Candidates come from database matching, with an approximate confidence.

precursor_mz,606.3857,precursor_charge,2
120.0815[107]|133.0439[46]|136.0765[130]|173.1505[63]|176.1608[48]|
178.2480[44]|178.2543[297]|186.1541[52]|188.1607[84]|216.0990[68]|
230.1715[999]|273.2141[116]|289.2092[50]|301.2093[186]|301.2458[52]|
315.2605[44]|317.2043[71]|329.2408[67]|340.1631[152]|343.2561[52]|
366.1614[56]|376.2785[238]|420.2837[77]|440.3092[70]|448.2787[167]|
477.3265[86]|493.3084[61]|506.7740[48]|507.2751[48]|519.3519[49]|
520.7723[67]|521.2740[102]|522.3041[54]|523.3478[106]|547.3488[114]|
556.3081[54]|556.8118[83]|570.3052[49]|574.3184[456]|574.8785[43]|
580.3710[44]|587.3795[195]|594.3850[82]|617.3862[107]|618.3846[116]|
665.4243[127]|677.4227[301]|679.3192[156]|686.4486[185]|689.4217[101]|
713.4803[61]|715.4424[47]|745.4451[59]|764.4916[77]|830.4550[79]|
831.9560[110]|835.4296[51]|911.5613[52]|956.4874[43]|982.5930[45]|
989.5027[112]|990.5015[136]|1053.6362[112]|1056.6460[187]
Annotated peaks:
376.2785  y1 +K(+229.16)
523.3478  y2 +F
594.3850  y3 +A
665.4243  y4 +A
764.4916  y5 +V
911.5613  y6 +F
301.2093  b1 +(+229.16)-A
448.2787  b2 +F
547.3488  b3 +V
618.3846  b4 +A
689.4217  b5 +A
273.2141  a1
420.2837  a2
519.3519  a3
120.0815  F immonium
230.1715  tag ion
Ranking:
- (+229.16)-AFVAAFK(+229.16), 0.99
Modifications: a TMT 6/10/11-plex tag on the N-terminus and a TMT 6/10/11-plex tag on K7; Theoretical neutral mass: 1210.7480 Da; Backbone bonds with an ion: 6 of 6; Protein match: Transcriptional regulator, AraC family (Dhaf_3480, B8FQ37); Taxon: Desulfitobacterium hafniense; Precursor neutral mass: 1210.757 Da; Residues the ladder does not order: none

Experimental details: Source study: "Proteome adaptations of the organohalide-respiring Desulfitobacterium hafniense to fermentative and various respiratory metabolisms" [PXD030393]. Derived from Desulfitobacterium hafniense DCB-2. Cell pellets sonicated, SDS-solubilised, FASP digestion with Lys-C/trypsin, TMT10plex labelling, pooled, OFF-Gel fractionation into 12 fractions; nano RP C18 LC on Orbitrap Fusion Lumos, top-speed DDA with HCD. Conditions of this sample: strain: DCB-2; material: cells; extract: OFF-Gel peptide fraction; fraction: 12. Peptides were generated by digestion with trypsin. Run on Orbitrap Fusion Lumos, fragmented with HCD.